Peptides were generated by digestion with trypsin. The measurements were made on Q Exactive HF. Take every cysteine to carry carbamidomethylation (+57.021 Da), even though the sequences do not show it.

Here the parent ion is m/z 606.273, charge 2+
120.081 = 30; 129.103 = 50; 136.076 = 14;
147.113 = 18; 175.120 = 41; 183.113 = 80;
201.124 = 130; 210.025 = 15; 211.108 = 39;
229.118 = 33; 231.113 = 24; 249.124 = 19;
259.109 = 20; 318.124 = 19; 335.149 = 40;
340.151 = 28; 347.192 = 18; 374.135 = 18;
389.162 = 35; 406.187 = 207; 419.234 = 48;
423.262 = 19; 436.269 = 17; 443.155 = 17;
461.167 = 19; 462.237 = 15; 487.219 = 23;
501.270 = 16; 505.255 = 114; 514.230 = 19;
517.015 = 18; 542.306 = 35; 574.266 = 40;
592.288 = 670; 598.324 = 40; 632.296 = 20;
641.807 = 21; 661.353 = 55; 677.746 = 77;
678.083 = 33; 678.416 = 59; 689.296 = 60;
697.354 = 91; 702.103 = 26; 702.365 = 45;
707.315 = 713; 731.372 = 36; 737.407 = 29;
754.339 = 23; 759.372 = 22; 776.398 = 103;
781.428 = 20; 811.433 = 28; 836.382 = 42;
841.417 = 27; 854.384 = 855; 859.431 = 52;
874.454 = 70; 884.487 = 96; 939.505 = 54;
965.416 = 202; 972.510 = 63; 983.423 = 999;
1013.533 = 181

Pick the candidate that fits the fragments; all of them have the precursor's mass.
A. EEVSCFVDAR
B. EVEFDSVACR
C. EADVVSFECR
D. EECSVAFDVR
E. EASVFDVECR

Choose B, EVEFDSVACR.

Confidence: secure, 99%
Identified fragments: 120.081 immonium F, 175.120 y1, 201.124 a2, 211.108 b2-H2O, 229.118 b2, 318.124 y2-NH3, 335.149 y2, 340.151 b3-H2O, 389.162 y3-NH3, 406.187 y3, 487.219 b4-H2O, 505.255 y4, 592.288 y5, 707.315 y6, 854.384 y7, 965.416 y8-H2O, 983.423 y8